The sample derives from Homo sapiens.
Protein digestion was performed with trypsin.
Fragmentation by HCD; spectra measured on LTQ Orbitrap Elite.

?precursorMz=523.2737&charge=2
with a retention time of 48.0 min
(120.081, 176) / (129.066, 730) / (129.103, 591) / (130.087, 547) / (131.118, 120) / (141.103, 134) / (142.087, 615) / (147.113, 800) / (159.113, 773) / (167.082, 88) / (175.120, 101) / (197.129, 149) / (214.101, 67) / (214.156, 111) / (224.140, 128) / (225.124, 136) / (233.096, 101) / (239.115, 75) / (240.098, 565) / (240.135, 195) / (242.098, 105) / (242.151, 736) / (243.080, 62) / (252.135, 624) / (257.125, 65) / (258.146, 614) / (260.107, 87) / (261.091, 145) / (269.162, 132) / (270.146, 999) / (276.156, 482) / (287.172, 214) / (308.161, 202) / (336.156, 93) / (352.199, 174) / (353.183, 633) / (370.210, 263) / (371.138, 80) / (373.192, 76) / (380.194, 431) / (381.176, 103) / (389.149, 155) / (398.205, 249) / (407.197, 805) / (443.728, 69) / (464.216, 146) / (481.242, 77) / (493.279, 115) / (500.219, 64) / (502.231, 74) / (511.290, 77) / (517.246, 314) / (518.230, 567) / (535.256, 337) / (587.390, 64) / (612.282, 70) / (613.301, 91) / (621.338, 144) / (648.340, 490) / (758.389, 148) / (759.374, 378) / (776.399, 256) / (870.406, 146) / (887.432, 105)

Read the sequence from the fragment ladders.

From precursor m/z 523.2737 and charge 2+, the neutral mass comes to 1044.533 Da.

In the y series, reading runs from the C-terminus and begins at water plus a proton (19.018):
y1 147.113: +128.095 = K
y2 276.156: +129.043 = E
y3 407.197: +131.041 = M
y4 535.256: +128.059 = Q
y5 648.340: +113.084 = L/I
y6 776.399: +128.059 = Q
MH+ exceeds the last y ion by 269.14, corresponding to a gap, not read here

The b-ion series, read from the N-terminus, with a start of 1.007 (one proton):
b1 142.087: +141.080 = L/I with the terminal +27.99
b2 270.146: +128.059 = Q
b3 398.205: +128.059 = Q
b4 511.290: +113.085 = L/I

Peptide match [Formyl]-LQQLQMEK; calc. mass 1044.527 Da. The ladders do not distinguish L from I.

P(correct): 90%
Annotated peaks:
y1-H2O: 129.10
y1-NH3: 130.09
b1: 142.09
y1: 147.11
internal ME-CO: 233.10
a2: 242.15
internal ME-H2O: 243.08
b2-H2O: 252.14
internal QQ: 257.13
y2-H2O: 258.15
internal QM: 260.11
internal ME: 261.09
b2: 270.15
y2: 276.16
a3: 370.21
internal QME-H2O: 371.14
internal LQM: 373.19
b3-H2O: 380.19
b3-NH3: 381.18
internal QME: 389.15
b3: 398.21
y3: 407.20
y7-H2O²⁺: 443.73
b4-H2O: 493.28
internal LQME: 502.23
b4: 511.29
y4-H2O: 517.25
y4-NH3: 518.23
y4: 535.26
b5-H2O: 621.34
y5: 648.34
y6-H2O: 758.39
y6-NH3: 759.37
y6: 776.40
y7-NH3: 887.43